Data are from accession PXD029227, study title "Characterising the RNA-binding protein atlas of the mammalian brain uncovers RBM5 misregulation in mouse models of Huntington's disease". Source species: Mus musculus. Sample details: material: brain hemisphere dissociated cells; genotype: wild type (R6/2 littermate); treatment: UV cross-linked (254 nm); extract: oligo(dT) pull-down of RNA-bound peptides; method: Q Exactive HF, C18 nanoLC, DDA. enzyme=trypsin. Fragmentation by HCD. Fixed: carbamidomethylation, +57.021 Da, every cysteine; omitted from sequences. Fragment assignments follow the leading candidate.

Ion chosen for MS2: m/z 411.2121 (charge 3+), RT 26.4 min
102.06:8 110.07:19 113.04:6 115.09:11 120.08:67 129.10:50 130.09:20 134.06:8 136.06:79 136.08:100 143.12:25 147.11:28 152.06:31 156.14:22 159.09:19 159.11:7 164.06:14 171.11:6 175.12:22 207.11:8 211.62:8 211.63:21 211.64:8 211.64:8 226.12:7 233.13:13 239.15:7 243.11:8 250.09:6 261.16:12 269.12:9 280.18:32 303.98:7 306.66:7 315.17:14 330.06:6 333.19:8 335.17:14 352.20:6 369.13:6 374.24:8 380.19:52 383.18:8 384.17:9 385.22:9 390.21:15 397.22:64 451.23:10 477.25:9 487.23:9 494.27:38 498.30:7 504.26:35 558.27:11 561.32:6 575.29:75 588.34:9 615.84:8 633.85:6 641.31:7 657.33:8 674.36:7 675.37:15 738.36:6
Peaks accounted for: 147.11: y1 +K; 333.19: y2 +W; 390.21: y3 +G; 504.26: y4 +N; 575.29: y5 +A; 738.36: y6 +Y; 397.22: b4; 494.27: b5 +P; 657.33: b6 +Y; 129.10: y1-H2O; 130.09: y1-NH3; 487.23: y4-NH3; 558.27: y5-NH3; 380.19: b4-NH3; 477.25: b5-NH3; 243.11: int. ANG; 269.12: int. PGN; 136.08: imm(Y); 159.09: imm(W)
Possible sequences:
- KPGNPYANGWK (almost certain, 99%)
Modified residues: none | Molecular formula: C57H82N16O15 | Theoretical neutral mass: 1230.6146 Da | Matched intensity: 48% | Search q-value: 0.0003 | Protein match: RNA binding protein fox-1 homolog 3 (Rbfox3, Q8BIF2) | Location: 182-192 | Species: Mus musculus